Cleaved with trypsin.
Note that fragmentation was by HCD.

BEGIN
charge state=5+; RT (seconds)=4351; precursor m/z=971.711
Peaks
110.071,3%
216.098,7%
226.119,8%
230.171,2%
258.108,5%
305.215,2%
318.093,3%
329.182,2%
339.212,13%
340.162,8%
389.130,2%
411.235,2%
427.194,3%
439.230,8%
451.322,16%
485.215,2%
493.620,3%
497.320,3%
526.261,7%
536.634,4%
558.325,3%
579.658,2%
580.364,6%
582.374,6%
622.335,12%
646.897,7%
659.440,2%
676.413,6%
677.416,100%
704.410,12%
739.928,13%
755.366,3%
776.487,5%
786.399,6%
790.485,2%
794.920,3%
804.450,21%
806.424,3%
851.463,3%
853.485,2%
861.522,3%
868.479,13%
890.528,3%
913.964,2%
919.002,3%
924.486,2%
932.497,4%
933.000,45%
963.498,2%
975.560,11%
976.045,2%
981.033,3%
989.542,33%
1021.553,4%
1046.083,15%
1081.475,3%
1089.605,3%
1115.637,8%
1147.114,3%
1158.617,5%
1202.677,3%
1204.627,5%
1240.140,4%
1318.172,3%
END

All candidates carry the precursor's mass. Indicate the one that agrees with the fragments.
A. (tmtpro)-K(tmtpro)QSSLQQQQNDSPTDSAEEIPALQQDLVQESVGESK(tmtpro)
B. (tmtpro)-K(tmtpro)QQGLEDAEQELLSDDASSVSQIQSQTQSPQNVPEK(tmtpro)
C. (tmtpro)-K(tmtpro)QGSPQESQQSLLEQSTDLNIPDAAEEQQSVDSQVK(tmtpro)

(tmtpro)-K(tmtpro)QQGLEDAEQELLSDDASSVSQIQSQTQSPQNVPEK(tmtpro), choice B.

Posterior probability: 99%
Peak assignments: y1 = 451.322, y2 = 580.364, y3 = 677.416, y3++ = 339.212, y4 = 776.487, y5 = 890.528, y7 = 1115.637, y7++ = 558.325, y8 = 1202.677, b3++ = 497.320, b5++ = 582.374, b6++ = 646.897, b7++ = 704.410, b8++ = 739.928, b9++ = 804.450, b10++ = 868.479, b11++ = 933.000, b12++ = 989.542, b13++ = 1046.083, b14++ = 1089.605, b15++ = 1147.114, b16++ = 1204.627, b17++ = 1240.140, b11-NH3++ = 924.486, b12-NH3++ = 981.033, b19-H2O++ = 1318.172, internal-SQ = 216.098, internal-PQ = 226.119, internal-EQ = 258.108, internal-SDD = 318.093, internal-SQI = 329.182, internal-PQN = 340.162, internal-SDDA = 389.130, internal-SPQN = 427.194, internal-PQNV = 439.230, tag ion = 305.215